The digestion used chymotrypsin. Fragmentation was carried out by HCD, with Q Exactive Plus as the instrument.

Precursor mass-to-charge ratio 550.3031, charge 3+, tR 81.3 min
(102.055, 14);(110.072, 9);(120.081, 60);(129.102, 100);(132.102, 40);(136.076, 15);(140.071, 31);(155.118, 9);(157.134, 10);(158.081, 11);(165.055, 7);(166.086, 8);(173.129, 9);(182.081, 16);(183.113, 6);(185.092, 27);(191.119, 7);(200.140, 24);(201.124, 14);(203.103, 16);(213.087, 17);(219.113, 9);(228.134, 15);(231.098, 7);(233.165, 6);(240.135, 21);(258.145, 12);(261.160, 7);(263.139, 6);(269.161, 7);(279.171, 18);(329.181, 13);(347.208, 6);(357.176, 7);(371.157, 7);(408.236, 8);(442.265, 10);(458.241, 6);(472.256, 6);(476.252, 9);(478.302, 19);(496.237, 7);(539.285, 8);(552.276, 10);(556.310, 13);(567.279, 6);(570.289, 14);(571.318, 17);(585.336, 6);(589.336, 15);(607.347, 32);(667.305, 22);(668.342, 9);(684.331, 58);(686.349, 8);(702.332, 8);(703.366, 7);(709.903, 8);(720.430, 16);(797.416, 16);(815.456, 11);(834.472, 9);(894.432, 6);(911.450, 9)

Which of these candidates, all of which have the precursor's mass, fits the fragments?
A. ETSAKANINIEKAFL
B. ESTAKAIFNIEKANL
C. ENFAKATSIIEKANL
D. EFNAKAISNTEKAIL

It's A: ETSAKANINIEKAFL. Counting the matched b and y ions gives 8 for A, 1 for B, 1 for C and 1 for D.

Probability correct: 0.99
Ion assignments: 102.055 (a(1)); 120.081 (imm. F); 132.102 (y(1)); 203.103 (a(2)); 213.087 (b(2)-H2O); 231.098 (b(2)); 261.160 (y(2)-H2O); 279.171 (y(2)); 329.181 (int(EKA)); 347.208 (int(KAF)); 357.176 (int(NIE)); 371.157 (b(4)-H2O); 442.265 (int(IEKA)); 476.252 (int(EKAF)); 478.302 (y(4)); 570.289 (b(6)-H2O); 589.336 (y(5)-H2O); 607.347 (y(5)); 684.331 (b(7)-H2O); 709.903 (y(13)++); 720.430 (y(6)); 797.416 (b(8)-H2O); 834.472 (y(7)); 911.450 (b(9)-H2O)